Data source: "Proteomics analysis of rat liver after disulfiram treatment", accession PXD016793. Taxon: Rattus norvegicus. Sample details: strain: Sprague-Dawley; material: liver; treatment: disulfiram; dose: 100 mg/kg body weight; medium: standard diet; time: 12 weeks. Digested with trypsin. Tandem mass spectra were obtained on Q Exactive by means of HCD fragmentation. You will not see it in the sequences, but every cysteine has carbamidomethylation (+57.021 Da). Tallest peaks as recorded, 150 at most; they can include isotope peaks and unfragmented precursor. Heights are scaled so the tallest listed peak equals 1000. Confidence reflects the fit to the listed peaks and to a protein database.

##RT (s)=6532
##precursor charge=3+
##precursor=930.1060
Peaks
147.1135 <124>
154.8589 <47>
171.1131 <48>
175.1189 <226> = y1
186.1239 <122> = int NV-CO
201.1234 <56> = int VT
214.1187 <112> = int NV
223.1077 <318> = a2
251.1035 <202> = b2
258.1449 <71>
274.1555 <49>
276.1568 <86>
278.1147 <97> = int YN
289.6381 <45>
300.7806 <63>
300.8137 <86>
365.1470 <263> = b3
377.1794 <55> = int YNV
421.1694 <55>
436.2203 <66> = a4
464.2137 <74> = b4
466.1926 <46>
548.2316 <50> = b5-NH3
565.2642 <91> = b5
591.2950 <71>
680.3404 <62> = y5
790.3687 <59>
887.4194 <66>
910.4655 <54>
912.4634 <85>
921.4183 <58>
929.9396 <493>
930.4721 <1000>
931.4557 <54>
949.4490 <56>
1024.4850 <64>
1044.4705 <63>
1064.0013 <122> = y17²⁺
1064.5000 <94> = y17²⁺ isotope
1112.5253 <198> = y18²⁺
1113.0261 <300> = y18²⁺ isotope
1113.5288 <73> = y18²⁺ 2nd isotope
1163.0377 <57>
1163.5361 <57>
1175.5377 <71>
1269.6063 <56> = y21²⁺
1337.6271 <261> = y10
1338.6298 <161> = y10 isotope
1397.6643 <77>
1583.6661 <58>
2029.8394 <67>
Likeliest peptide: SYNVTPPPIEESHPFFHEIYNDR - 90%
PTMs: none | Molecular formula: C128H178N32O39 | Calculated monoisotopic mass: 2787.2929 Da | Precursor error: +1.2 ppm | Bond coverage: 8 of 22 | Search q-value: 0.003 | Source protein: Phosphoglycerate mutase (Bpgm, Q7TP58) | Organism: Rattus norvegicus | Order not fixed by the main ion series: S1-Y2, P7-H13, P14-E18, I19-D22